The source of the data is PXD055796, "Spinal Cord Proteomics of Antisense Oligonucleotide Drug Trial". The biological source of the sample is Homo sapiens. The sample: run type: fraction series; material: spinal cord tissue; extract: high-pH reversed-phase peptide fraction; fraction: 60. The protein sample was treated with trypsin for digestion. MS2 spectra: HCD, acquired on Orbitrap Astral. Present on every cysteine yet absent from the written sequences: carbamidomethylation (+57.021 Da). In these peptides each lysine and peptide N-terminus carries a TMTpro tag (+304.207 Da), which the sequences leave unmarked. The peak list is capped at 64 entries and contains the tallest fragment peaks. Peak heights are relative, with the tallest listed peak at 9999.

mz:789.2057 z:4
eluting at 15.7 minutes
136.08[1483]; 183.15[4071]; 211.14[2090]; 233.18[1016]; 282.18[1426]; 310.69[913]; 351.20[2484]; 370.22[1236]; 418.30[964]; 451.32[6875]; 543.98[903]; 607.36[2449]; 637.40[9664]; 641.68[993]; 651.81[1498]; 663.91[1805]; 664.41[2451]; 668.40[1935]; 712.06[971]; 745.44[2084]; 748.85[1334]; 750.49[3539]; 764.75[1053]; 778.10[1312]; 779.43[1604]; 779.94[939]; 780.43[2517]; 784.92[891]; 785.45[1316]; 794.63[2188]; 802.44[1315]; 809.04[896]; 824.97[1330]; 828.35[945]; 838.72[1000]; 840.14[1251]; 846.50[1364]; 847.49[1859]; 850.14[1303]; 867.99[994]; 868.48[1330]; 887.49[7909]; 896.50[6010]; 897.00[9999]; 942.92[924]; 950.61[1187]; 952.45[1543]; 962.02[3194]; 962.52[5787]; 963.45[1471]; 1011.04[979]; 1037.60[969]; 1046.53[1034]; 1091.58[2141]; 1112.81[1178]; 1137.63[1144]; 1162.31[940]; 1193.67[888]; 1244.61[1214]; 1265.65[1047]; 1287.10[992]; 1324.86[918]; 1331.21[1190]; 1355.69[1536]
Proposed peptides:
1. AASVRPVLDIYSASGMPLASLLWK [high]
Modified residues: only the fixed ones
Precursor mass error: +0.6 ppm
Matched intensity: 60%
Backbone bonds with an ion: 10 of 23
Protein match: Vacuolar protein sorting-associated protein 16 homolog (VPS16, Q9H269)
Taxon: Homo sapiens
Neutral mass: 3152.794 Da
Order taken from the database: A1-D9, S12-S14, P17-A19, S20-L21
Fragment assignments: 451.32 -> y_1, 637.40 -> y_2, 750.49 -> y_3, 950.61 -> y_5, 607.36 -> b_9 2+, 663.91 -> b_10 2+, 745.44 -> b_11 2+, 867.99 -> b_14 2+, 896.50 -> b_15 2+, 962.02 -> b_16 2+, 310.69 -> y_2-NH3 2+, 962.52 -> y_15-NH3 2+, 779.94 -> b_12-H2O 2+, 780.43 -> b_12-NH3 2+, 887.49 -> b_15-H2O 2+, 1137.63 -> b_20-NH3 2+, 1193.67 -> b_21-H2O 2+, 183.15 -> internal PL-CO, 211.14 -> internal PL, 282.18 -> internal PLA, 136.08 -> immonium Y, 664.41 -> b_10 2+ isotope, 897.00 -> b_15 2+ isotope